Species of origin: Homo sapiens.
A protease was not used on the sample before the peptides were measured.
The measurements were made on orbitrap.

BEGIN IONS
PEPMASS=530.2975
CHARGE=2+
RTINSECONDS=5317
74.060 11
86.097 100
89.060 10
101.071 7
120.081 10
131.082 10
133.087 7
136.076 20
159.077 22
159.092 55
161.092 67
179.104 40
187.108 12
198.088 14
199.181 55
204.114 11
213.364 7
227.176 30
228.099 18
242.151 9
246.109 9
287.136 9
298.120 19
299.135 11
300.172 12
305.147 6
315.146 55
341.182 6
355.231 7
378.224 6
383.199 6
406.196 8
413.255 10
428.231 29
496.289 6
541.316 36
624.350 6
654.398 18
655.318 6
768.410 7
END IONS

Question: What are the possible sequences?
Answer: ILWQLTGSAA (0.99)

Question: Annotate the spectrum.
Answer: imm(T) (74.06) | imm(L/I) (86.10) | imm(Q) (101.07) | TG-CO internal (131.08) | TG internal (159.08) | imm(W) (159.09) | y2+ (161.09) | a2+ (199.18) | b2+ (227.18) | TGS-H2O internal (228.10) | QL internal (242.15) | TGS internal (246.11) | y4-H2O+ (287.14) | LW internal (300.17) | y4+ (305.15) | WQ internal (315.15) | y5+ (406.20) | b3+ (413.26) | LWQ internal (428.23) | b4+ (541.32) | b5+ (654.40)

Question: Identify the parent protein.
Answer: SLAM family member 7 (SLAMF7, Q9NQ25), residues 13 to 22.

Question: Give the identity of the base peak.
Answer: At m/z 86.097: imm(L/I), corresponding to the immonium ion of leucine or isoleucine.